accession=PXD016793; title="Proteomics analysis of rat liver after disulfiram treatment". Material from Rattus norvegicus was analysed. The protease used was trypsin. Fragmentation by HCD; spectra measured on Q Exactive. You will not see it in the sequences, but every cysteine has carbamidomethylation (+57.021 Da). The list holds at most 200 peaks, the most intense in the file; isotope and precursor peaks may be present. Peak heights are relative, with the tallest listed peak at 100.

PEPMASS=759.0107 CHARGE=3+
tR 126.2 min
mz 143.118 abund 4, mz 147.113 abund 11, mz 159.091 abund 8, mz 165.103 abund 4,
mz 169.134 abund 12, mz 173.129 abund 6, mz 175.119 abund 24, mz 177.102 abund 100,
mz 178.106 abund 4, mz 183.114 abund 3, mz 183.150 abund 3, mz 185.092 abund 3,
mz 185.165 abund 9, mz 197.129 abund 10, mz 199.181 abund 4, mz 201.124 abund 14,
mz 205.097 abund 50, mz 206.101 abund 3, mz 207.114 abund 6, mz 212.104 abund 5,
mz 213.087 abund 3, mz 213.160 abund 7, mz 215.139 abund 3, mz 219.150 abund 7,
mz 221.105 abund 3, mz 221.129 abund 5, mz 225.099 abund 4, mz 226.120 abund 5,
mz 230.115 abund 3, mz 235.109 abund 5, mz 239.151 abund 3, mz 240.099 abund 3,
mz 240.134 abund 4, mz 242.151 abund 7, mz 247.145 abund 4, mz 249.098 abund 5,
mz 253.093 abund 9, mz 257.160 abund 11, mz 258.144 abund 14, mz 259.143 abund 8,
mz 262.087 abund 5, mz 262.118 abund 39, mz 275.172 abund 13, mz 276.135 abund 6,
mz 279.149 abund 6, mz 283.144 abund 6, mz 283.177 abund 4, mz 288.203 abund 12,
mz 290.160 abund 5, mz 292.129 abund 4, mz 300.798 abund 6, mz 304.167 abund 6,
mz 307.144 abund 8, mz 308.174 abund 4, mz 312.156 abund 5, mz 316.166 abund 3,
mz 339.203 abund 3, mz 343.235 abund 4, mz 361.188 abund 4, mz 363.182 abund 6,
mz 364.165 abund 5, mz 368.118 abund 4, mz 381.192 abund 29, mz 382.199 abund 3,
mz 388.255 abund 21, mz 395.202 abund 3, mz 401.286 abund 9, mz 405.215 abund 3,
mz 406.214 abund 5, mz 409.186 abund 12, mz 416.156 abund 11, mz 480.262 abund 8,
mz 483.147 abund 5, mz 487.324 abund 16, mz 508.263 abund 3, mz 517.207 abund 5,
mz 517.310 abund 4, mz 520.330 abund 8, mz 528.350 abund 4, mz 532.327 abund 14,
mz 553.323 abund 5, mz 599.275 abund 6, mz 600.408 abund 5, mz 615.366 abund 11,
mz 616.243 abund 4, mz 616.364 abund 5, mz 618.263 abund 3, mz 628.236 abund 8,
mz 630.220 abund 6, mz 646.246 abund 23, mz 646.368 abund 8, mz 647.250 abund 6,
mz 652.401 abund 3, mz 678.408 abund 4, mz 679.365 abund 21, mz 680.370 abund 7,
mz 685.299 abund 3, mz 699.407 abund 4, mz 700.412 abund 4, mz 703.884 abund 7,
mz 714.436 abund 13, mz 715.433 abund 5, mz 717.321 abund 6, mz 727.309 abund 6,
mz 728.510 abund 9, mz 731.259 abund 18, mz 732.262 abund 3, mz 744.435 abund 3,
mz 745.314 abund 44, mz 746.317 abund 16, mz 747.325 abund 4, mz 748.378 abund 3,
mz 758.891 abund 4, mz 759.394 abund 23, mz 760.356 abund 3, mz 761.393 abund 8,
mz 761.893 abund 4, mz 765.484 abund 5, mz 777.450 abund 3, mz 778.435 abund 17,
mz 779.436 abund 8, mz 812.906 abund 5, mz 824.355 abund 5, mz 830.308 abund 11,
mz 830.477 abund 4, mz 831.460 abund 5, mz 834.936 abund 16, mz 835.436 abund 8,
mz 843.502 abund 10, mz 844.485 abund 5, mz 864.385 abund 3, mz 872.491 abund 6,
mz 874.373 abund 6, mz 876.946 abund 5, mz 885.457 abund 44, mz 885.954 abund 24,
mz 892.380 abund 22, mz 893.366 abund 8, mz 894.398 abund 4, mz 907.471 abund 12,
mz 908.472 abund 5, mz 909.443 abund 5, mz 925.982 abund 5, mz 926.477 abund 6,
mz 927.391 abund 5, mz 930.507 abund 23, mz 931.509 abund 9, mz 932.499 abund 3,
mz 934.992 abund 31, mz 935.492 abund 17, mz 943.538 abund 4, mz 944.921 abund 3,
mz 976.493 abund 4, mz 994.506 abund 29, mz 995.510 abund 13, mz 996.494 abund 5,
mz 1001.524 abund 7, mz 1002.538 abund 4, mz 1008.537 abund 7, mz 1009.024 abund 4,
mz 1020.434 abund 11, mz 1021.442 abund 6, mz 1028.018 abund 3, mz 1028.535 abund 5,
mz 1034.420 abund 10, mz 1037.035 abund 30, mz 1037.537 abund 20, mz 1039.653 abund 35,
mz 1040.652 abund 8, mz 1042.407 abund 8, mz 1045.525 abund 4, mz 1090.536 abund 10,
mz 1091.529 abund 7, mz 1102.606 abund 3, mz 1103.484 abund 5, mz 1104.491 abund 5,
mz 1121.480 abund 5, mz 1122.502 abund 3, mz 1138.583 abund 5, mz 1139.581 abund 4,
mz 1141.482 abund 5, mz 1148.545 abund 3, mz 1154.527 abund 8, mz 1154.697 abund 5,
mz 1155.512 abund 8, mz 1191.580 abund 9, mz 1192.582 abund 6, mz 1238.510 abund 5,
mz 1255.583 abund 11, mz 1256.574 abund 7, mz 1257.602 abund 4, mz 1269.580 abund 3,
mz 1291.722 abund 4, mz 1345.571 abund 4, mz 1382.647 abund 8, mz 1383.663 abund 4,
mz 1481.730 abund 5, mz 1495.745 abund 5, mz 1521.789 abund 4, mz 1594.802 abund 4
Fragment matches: [(745.314, "b6"), (994.506, "y8"), (175.119, "y1"), (930.507, "y8-CH4SO"), (646.246, "b5"), (892.380, "b7"), (679.365, "y5"), (778.435, "y6"), (746.317, "b6+i"), (532.327, "y4"), (714.436, "y6-CH4SO"), (995.510, "y8+i"), (907.471, "y7"), (288.203, "y2"), (615.366, "y5-CH4SO"), (1020.434, "b8"), (1255.583, "y10"), (416.156, "b3"), (1090.536, "y9-CH4SO"), (401.286, "y3"), (1191.580, "y10-CH4SO"), (931.509, "y8-CH4SO+i"), (1154.527, "y9"), (761.393, "y6-NH3"), (628.236, "b5-H2O"), (779.436, "y6+i"), (680.370, "y5+i"), (727.309, "b6-H2O"), (874.373, "b7-H2O"), (647.250, "b5+i"), (1021.442, "b8+i"), (717.321, "a6"), (1192.582, "y10-CH4SO+i"), (616.364, "y5-CH4SO+i"), (1103.484, "b9-H2O"), (517.207, "b4"), (908.472, "y7+i"), (715.433, "y6-CH4SO+i"), (1121.480, "b9"), (1104.491, "b9-H2O+i"), (747.325, "b6+2i"), (976.493, "y8-H2O"), (864.385, "a7")]
Putative IDs:
#1 DYHTEVFQTCSEVM(+15.99)MLIR	strong
Elemental formula: C97H151N25O32S3
Monoisotopic mass: 2274.0119 Da
Precursor mass error: -0.7 ppm
Intensity explained: 28%
Bonds covered: 15 of 17
Protein's organism: Rattus norvegicus
Another precursor seems to contribute: GIHSLAVVLMHSYTWAQHEQQVGTLAR, charge 4, m/z 758.90; its peaks: b4 395.202, y5 517.310, y7 744.435, y8 872.491